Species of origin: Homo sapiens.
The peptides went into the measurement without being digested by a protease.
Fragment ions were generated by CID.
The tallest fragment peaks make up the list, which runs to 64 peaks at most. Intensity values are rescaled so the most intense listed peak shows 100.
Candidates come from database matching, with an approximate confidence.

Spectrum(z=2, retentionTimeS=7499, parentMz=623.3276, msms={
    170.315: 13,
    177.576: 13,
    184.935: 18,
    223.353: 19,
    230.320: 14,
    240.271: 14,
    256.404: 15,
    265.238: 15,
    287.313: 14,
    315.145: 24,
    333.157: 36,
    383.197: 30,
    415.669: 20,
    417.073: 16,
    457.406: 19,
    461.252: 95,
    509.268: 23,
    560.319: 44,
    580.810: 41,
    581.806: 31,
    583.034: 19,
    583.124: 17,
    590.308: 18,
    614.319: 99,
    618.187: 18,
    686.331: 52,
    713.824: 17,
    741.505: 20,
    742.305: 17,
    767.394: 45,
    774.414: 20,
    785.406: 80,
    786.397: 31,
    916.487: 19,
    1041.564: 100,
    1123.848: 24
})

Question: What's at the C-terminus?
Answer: W (tryptophan).

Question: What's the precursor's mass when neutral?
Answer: By the relation M = (m/z − 1.00728) × 2, M is 1244.641 Da.

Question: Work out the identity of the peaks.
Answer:
| m/z | ion |
|---|---|
| 333.157 | y2+ |
| 461.252 | y3+ |
| 560.319 | y4+ |
| 774.414 | y6+ |
| 916.487 | y8+ |
| 509.268 | y9++ |
| 686.331 | b7+ |
| 785.406 | b8+ |
| 1041.564 | b10+ |
| 315.145 | y2-H2O+ |
| 383.197 | b4-H2O+ |
| 767.394 | b8-H2O+ |
| 614.319 | precursor-H2O++ |

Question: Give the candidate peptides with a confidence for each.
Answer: DLTAADVVKQW, probability 0.99

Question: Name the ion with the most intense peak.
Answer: m/z: 1041.564 | Ion: b10+ | Description: the first 10 residues (DLTAADVVKQ), charge 1+

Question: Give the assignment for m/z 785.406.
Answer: m/z 785.406 is due to b8+, that is, the first 8 residues (DLTAADVV), charge 1+.

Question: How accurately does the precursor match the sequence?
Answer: The theoretical value, m/z 623.3273, yields a relative error of +0.4 ppm.